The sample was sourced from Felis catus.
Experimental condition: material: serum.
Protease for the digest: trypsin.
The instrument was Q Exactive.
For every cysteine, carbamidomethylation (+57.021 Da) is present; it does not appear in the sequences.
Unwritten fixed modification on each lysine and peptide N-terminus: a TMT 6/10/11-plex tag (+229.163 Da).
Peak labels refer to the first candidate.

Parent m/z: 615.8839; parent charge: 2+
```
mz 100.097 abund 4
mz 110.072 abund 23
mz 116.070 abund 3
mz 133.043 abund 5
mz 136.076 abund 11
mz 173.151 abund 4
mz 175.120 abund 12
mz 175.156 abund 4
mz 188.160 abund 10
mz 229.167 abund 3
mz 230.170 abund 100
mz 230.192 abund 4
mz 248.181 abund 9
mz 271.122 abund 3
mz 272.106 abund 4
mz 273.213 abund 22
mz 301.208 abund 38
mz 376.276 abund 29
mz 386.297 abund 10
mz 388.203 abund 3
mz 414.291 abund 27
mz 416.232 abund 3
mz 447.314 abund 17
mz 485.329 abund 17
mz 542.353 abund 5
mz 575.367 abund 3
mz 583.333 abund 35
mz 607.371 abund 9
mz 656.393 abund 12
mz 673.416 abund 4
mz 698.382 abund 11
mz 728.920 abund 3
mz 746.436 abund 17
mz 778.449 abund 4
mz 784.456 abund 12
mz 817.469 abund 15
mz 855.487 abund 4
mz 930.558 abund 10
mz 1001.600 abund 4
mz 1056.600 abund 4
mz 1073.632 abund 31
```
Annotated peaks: 230.170: whole tag, 273.213: a1, 301.208: b1, 376.276: y1, 386.297: a2, 414.291: b2, 447.314: y2, 485.329: b3, 542.353: b4, 575.367: y3, 607.371: p-17^2, 656.393: b5, 746.436: y5, 784.456: b6, 817.469: y6, 855.487: b7, 930.558: y7
Proposed sequence: ALAGNQAK
Reliability: confident, 99%
PTMs: only the fixed ones
Error: +2.8 ppm
Matched intensity: 63%
Bond coverage: 7 of 7